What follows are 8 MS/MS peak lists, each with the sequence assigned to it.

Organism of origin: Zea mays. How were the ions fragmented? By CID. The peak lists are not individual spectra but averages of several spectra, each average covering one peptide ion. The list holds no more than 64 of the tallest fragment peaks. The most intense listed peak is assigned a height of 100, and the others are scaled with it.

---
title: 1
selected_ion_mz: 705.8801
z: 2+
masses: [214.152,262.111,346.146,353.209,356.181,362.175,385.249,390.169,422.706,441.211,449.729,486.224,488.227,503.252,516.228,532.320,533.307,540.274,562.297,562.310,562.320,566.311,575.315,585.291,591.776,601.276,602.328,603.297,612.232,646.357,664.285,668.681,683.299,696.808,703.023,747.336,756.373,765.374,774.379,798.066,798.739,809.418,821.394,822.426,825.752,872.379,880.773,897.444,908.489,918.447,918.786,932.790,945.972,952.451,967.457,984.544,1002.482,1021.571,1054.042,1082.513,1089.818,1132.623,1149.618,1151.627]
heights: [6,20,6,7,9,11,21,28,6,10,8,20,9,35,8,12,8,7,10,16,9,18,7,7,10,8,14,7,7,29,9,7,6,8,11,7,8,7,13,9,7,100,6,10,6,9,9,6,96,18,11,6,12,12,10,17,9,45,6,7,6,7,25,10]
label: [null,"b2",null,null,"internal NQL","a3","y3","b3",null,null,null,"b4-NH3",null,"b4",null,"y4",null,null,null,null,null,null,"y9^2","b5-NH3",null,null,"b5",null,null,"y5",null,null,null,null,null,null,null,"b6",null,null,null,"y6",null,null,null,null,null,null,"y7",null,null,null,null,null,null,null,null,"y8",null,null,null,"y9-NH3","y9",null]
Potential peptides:
- FNQLVYNFPIR (confidence 99%)
PTMs: none | Cleavages seen: 7 of 10

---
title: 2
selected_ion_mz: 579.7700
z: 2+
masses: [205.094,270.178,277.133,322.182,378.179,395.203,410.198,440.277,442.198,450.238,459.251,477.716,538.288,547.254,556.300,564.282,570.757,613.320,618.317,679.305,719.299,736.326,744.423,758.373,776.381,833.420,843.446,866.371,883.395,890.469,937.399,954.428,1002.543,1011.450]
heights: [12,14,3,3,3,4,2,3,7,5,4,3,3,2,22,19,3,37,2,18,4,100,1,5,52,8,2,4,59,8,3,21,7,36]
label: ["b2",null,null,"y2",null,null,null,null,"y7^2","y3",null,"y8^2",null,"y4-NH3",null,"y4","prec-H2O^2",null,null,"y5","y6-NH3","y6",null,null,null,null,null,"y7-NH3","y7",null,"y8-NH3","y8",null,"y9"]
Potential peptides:
- FGAFGDNQFR (confidence 99%)
PTMs: none | Cleavages seen: 8 of 9

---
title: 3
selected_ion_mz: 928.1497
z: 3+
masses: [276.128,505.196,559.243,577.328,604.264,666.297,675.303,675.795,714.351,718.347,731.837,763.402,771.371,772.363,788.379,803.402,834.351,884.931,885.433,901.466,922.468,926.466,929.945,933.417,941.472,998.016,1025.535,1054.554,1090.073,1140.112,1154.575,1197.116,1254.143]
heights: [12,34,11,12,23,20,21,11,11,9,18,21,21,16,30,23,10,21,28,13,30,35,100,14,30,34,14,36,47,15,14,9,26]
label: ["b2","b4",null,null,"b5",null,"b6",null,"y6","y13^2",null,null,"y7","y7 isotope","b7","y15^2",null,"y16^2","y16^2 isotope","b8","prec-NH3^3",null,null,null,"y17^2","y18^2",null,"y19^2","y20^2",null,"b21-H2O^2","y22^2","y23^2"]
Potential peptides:
- FQNDVALLLYGLHQQATVGPC[Carbamidomethyl]NVPK (confidence 99%)
PTMs: carbamidomethylation on C21 | Cleavages seen: 12 of 24

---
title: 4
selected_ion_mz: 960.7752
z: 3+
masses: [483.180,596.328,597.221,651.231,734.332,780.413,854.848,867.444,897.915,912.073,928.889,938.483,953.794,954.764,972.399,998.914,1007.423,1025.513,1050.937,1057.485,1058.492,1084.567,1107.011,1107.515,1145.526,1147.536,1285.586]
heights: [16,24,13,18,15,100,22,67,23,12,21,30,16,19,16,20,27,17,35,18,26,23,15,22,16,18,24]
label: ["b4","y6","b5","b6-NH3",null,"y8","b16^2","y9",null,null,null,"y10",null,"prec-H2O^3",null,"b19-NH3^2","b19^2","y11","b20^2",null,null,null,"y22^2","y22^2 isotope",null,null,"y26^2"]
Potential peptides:
- FYGDNAGEAVHFGDLDFSASPSPPSAPK (confidence 90%)
PTMs: none | Cleavages seen: 10 of 27

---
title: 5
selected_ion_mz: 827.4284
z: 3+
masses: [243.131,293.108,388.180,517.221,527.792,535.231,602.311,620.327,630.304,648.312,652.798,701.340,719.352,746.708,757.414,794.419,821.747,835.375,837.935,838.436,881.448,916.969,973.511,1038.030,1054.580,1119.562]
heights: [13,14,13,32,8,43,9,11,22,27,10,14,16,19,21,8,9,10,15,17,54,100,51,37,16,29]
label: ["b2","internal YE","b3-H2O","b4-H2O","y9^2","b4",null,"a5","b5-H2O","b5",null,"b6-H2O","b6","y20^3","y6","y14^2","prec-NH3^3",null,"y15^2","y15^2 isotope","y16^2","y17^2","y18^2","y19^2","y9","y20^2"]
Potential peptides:
- ELYEIASSNYAGKPTVPVLWDK (confidence 90%)
PTMs: none | Cleavages seen: 9 of 21

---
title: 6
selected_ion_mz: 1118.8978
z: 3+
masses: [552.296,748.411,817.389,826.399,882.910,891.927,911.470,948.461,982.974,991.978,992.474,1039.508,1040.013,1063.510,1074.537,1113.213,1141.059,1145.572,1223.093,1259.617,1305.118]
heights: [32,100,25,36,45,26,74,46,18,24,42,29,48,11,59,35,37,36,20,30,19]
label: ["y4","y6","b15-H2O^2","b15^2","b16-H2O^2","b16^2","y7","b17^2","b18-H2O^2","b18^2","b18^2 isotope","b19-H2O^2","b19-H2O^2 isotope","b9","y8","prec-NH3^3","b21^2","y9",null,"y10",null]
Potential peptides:
- ELDVPC[Carbamidomethyl]HVLFPTAATMLSLNAYYPVYLEK (confidence 90%)
PTMs: carbamidomethylation on C6 | Cleavages seen: 11 of 28

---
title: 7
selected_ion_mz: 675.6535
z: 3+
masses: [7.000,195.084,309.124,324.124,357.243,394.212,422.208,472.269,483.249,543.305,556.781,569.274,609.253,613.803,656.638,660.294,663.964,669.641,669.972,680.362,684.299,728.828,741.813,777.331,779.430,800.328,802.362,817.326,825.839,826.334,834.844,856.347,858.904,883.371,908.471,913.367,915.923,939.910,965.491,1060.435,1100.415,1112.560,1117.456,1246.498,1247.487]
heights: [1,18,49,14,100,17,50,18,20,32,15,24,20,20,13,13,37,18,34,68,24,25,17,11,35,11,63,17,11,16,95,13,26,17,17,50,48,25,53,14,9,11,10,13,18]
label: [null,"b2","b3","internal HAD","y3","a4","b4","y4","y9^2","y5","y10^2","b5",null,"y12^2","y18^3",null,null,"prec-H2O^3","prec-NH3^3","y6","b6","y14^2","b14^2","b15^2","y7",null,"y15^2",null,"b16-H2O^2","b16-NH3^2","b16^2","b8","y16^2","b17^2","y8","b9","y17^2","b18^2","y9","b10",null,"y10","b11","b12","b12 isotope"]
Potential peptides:
- GHNIFDDGGFGEVHADPIK (confidence 99%)
PTMs: none | Cleavages seen: 18 of 18

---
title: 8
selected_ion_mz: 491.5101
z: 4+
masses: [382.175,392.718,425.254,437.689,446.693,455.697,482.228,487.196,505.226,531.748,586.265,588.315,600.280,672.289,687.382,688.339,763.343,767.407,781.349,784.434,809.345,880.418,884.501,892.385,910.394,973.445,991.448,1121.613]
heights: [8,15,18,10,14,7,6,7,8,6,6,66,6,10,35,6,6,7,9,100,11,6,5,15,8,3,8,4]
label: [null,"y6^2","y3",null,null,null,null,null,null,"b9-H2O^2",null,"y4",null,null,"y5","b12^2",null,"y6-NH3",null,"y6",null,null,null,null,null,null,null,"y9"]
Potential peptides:
- GLEYIHEHTVPVYIHR (confidence 90%)
PTMs: none | Cleavages seen: 5 of 15